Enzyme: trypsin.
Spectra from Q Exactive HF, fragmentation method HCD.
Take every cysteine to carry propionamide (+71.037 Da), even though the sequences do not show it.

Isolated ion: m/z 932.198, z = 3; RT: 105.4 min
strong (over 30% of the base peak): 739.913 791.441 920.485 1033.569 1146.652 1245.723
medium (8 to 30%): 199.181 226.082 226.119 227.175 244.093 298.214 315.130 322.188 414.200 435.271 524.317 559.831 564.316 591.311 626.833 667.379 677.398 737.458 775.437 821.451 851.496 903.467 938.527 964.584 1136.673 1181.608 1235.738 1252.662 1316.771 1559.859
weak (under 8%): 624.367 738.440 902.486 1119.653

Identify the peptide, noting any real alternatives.
LIAPQTLNLTAVNEAVLIENLEIFR - 99%

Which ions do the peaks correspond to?
m/z 322.188: y2
m/z 435.271: y3
m/z 564.316: y4
m/z 677.398: y5
m/z 791.441: y6
m/z 920.485: y7
m/z 1033.569: y8
m/z 1146.652: y9
m/z 1245.723: y10
m/z 1316.771: y11
m/z 1559.859: y13
m/z 227.175: b2
m/z 298.214: b3
m/z 624.367: b6
m/z 737.458: b7
m/z 851.496: b8
m/z 964.584: b9
m/z 1136.673: b11
m/z 1235.738: b12
m/z 903.467: y7-NH3
m/z 821.451: y14-NH3^2+
m/z 1119.653: b11-NH3
m/z 199.181: a2
m/z 226.082: internal NE-H2O
m/z 226.119: internal PQ
m/z 244.093: internal NE
m/z 315.130: internal NEA
m/z 414.200: internal AVNE
m/z 667.379: internal PQTLNL

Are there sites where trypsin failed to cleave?
Missed sites: 0.

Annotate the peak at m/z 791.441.
The ion observed at m/z 791.441 is y6. It represents the last 6 residues (NLEIFR), charge 1+.

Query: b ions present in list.
b2, b3, b6, b7, b8, b9, b11 and b12.